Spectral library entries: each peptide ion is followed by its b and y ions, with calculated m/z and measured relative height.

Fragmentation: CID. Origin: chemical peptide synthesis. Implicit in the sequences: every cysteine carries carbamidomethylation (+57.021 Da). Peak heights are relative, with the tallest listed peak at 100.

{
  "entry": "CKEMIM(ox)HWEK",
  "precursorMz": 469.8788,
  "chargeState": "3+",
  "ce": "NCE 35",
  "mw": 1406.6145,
  "mzs": [145.0701,147.1128,275.1116,276.1554,289.1329,300.1505,331.6537,373.6682,405.1714,418.1755,430.2102,462.2347,473.7008,495.7304,549.2159,560.2517,566.7405,599.2936,624.2992,631.2618,662.3000,746.3290,809.3354,859.4131,946.3943,1119.4962,1132.4736],
  "intensities": [1,12,1,6,4,21,2,38,9,13,12,22,2,11,19,29,24,60,8,100,19,24,8,2,2,1,1],
  "ann": ["b(2)^2","y(1)","b(4)^2","y(2)","b(2)","y(4)^2","b(5)^2","y(5)^2","b(6)^2","b(3)","y(6)^2","y(3)","b(7)^2","y(7)^2","b(4)","y(8)^2","b(8)^2","y(4)","y(9)^2","b(9)^2","b(5)","y(5)","b(6)","y(6)","b(7)","y(8)","b(8)"]
}

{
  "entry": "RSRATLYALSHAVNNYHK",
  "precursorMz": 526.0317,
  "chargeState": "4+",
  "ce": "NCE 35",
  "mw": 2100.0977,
  "mzs": [147.1128,149.7499,191.4470,200.6244,224.1212,229.1416,236.1430,244.1404,281.1426,282.4803,283.4961,284.1717,286.6668,307.1751,328.1666,338.1641,343.2088,357.1773,387.6983,394.8720,400.2415,419.5668,423.2169,424.7405,443.2458,447.2350,460.2591,471.2786,472.9055,476.2686,491.7463,510.6002,516.8011,535.2623,544.2827,552.2972,560.3171,561.2780,572.3263,591.8044,606.6517,619.9955,627.3229,628.8466,652.3380,664.3651,675.3209,685.4104,708.8546,713.8993,765.3966,770.9208,774.3893,845.4265,848.4737,851.4390,909.4739,919.5108,929.4896,973.0056,982.4854,1032.5948,1069.5173,1119.6270,1182.6014],
  "intensities": [1,1,1,2,1,2,1,6,1,1,7,8,3,1,3,2,3,4,9,5,5,96,15,5,100,6,18,9,18,25,12,27,47,4,8,30,94,25,9,12,58,47,4,27,52,16,62,8,5,10,4,5,32,21,3,2,32,1,1,1,1,1,1,1,1],
  "ann": ["y(1)","y(3)^3","b(5)^3","b(3)^2","y(3)^2","b(6)^3","b(4)^2","b(2)","y(4)^2","y(7)^3","b(7)^3","y(2)","b(5)^2","b(8)^3","y(8)^3","y(5)^2","b(6)^2","y(9)^3","y(6)^2","y(10)^3","b(3)","b(11)^3","y(7)^2","b(7)^2","b(12)^3","y(3)","b(8)^2","b(4)","y(12)^3","b(13)^3","y(8)^2","y(13)^3","b(9)^2","y(9)^2","y(14)^3","b(15)^3","b(10)^2","y(4)","b(5)","y(10)^2","b(16)^3","y(16)^3","y(11)^2","b(11)^2","b(17)^3","b(12)^2","y(5)","b(6)","y(12)^2","b(13)^2","y(13)^2","b(14)^2","y(6)","y(7)","b(7)","y(15)^2","b(16)^2","b(8)","y(16)^2","y(17)^2","y(8)","b(9)","y(9)","b(10)","y(10)"]
}

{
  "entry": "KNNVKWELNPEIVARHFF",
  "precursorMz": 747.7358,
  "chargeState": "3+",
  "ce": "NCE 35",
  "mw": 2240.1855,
  "mzs": [243.1452,313.1547,339.1795,357.1881,388.7137,445.2558,450.2136,450.2403,456.2565,506.7823,509.7771,558.3035,563.8038,584.3515,606.3147,612.3302,615.3250,671.8669,676.8515,677.3518,733.3936,770.4308,776.4202,782.9277,818.4463,829.4279,889.5043,899.4734,943.0096,965.0263,1000.0311,1012.5574,1018.5469,1038.5605,1115.5996,1126.6003,1223.6531,1229.6426,1342.7267,1352.6957,1465.7798,1471.7692],
  "intensities": [2,13,4,2,6,9,10,10,14,7,3,100,9,11,21,11,11,10,18,64,27,6,56,11,7,29,54,10,9,89,6,13,9,3,53,33,1,6,1,2,2,1],
  "ann": ["b(2)","y(2)","y(5)^2","b(3)","y(6)^2","y(7)^2","y(3)","b(7)^2","b(4)","b(8)^2","y(8)^2","y(9)^2","b(9)^2","b(5)","y(4)","b(10)^2","y(10)^2","y(11)^2","b(11)^2","y(5)","b(12)^2","b(6)","y(6)","b(13)^2","b(14)^2","y(13)^2","y(7)","b(7)","y(15)^2","b(16)^2","y(16)^2","b(8)","y(8)","b(17)^2","y(9)","b(9)","b(10)","y(10)","y(11)","b(11)","b(12)","y(12)"]
}

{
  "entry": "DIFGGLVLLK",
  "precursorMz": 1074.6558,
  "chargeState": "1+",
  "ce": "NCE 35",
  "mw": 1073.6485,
  "mzs": [373.2809,376.1867,433.2082,472.3493,490.2296,585.4334,603.3137,642.4549,699.4763,702.3821,815.4662,846.5447,928.5502,959.6288],
  "intensities": [19,1,2,33,10,24,31,8,16,75,100,26,42,45],
  "ann": ["y(3)","b(3)","b(4)","y(4)","b(5)","y(5)","b(6)","y(6)","y(7)","b(7)","b(8)","y(8)","b(9)","y(9)"]
}

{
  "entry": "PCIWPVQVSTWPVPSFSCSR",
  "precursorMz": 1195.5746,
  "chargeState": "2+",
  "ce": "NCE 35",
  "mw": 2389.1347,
  "mzs": [371.1747,422.1816,509.2137,557.2541,654.3068,656.2820,662.3112,743.3141,753.3752,755.3614,840.3669,868.9249,881.4338,917.4512,939.4353,980.5023,1036.4880,1067.0330,1067.5343,1147.0482,1168.5819,1222.5674,1323.6150,1354.6613,1410.6471,1451.7140,1509.7155,1550.7825,1637.7740,1647.8352,1734.8672,1736.8424,1833.8953,1881.9357],
  "intensities": [6,3,4,15,3,4,1,3,8,3,94,2,9,5,6,19,100,2,8,4,23,25,10,17,29,1,8,17,7,1,1,4,24,1],
  "ann": ["b(3)","y(3)","y(4)","b(4)","b(5)","y(5)","y(11)^2","y(6)","b(6)","y(13)^2","y(7)","y(15)^2","b(7)","y(16)^2","y(8)","b(8)","y(9)","y(18)^2","b(9)","y(19)^2","b(10)","y(10)","y(11)","b(11)","y(12)","b(12)","y(13)","b(13)","y(14)","b(14)","b(15)","y(15)","y(16)","b(16)"]
}

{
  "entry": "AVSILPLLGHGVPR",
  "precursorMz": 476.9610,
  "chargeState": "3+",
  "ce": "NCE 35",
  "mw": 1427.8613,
  "mzs": [171.1128,175.1190,258.1448,272.1717,283.1639,311.6746,368.2166,371.2289,371.2401,424.7587,428.2616,473.2851,484.3130,501.3108,529.8215,529.8271,565.3205,579.3557,581.3657,586.3691,622.3420,627.8821,629.8851,679.4194,694.4498,735.4260,807.5339,848.5101,864.5553,945.5629,1058.6357,1058.6470],
  "intensities": [6,1,1,1,1,1,1,1,1,1,1,2,1,1,10,10,1,1,1,4,1,1,100,1,1,1,1,1,1,1,1,1],
  "ann": ["b(2)","y(1)","b(3)","y(2)","y(5)^2","y(6)^2","y(7)^2","b(4)","y(3)","y(8)^2","y(4)","y(9)^2","b(5)","b(10)^2","b(11)^2","y(10)^2","y(5)","b(12)^2","b(6)","y(11)^2","y(6)","b(13)^2","y(12)^2","y(13)^2","b(7)","y(7)","b(8)","y(8)","b(9)","y(9)","b(11)","y(10)"]
}